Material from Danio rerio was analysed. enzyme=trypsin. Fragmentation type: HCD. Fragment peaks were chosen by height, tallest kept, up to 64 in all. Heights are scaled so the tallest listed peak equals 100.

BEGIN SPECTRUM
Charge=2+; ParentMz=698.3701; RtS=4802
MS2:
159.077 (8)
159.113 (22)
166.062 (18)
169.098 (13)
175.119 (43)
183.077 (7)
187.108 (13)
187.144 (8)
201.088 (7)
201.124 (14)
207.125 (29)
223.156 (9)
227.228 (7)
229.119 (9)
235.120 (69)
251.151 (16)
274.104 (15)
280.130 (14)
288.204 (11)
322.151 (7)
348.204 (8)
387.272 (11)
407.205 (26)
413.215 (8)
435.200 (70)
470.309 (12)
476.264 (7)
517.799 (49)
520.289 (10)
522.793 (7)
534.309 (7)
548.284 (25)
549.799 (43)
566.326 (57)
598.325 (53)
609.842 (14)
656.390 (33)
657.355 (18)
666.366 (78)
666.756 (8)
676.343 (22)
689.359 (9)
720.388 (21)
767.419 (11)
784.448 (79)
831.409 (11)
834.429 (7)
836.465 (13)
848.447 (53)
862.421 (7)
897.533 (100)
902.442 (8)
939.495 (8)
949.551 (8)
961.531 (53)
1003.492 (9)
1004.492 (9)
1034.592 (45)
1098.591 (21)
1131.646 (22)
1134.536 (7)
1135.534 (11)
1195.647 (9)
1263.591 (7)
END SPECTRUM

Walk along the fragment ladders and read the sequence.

Neutral precursor mass: 1394.726 Da, from m/z 698.3701 at charge 2+.

From a start of water plus a proton (19.018), the y ions read from the C-terminal end:
y1 175.119: +156.101 = R
y2 288.204: +113.085 = L/I
y3 387.272: +99.068 = V
y4 534.309: +147.037 = M(+15.99)
y5 720.388: +186.079 = W
y6 848.447: +128.059 = Q
y7 961.531: +113.084 = L/I
y8 1098.591: +137.060 = H
y9 1195.647: +97.056 = P
End of the y ladder to MH+: 200.09 = maybe A + E; order not shown

b series, read from the N-terminus, beginning at a proton (1.007):
b2 201.088: +200.081 = maybe A + E, or C + P; order not shown
b4 435.200: +234.112 = maybe A + Y, or F + S, or H + P; order not shown
b5 548.284: +113.084 = L/I
b6 676.343: +128.059 = Q
b7 862.421: +186.078 = W

Partial sequence: (200.081 Da)PHLQWM(ox)VLR. Any L could be I.

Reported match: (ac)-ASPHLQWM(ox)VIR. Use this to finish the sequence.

- (ac)-AS: calculated 200.080, observed 200.081
Calculated mass 1394.713 Da; observed 1394.726 Da.

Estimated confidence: 90%
Explained peaks:
175.119	y1
183.077	b2-H2O
201.088	b2
280.130	b3-H2O
288.204	y2
322.151	int(SPH)
348.204	int(PHL)
387.272	y3
407.205	a4
435.200	b4
470.309	y4-CH4SO
476.264	int(PHLQ)
517.799	y8-CH4SO++
520.289	a5
534.309	y4
548.284	b5
549.799	y8++
566.326	y9-CH4SO++
598.325	y9++
656.390	y5-CH4SO
666.366	p-CH4SO++
676.343	b6
689.359	p-H2O++
720.388	y5
784.448	y6-CH4SO
834.429	a7
848.447	y6
862.421	b7
897.533	y7-CH4SO
961.531	y7
1034.592	y8-CH4SO
1098.591	y8
1131.646	y9-CH4SO
1195.647	y9
Likely co-fragmented peptide: VSADLETIQMTASLAM(ox)HEK (3+), giving b2 187.108, y3 413.215, y7 831.409, y8 902.442, y9 1003.492, y10 1134.536